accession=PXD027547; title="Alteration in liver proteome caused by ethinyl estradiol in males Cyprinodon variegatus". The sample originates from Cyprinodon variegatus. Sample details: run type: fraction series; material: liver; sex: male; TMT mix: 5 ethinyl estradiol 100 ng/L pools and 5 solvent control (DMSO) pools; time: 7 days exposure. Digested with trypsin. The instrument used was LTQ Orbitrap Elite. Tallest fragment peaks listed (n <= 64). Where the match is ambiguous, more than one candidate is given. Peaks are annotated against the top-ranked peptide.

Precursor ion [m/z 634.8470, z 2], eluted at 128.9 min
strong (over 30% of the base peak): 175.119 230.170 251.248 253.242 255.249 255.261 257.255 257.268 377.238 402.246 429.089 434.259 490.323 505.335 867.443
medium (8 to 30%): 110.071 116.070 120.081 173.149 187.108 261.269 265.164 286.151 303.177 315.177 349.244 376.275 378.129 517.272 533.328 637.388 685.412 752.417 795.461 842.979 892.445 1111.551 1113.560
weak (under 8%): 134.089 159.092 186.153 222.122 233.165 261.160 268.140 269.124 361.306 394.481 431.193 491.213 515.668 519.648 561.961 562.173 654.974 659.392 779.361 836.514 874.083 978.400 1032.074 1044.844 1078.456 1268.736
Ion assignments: y1 +R at 175.119 | y2 +Q at 303.177 | y3 +V at 402.246 | y4 +D at 517.272 | y6 +FD at 779.361 | y7 +L at 892.445 | b1 +(+229.16)-F at 377.238 | b2 +L at 490.323 | b3 +F at 637.388 | b4 +D at 752.417 | b5 +D at 867.443 | y2-17 at 286.151 | a1 at 349.244 | int(FDD) at 378.129 | int(LFDD) at 491.213 | Imm-F at 120.081 | tag ion at 230.170
Putative peptide: (+229.16)-FLFDDVQR
Est. probability: 0.99
Modified residues: a TMT 6/10/11-plex tag on the N-terminus; Chemical formula: C56[13C]4H90N13[15N]O16; Calculated monoisotopic mass: 1267.6764 Da; Precursor mass error: +2.4 ppm; Measured neutral mass: 1267.679 Da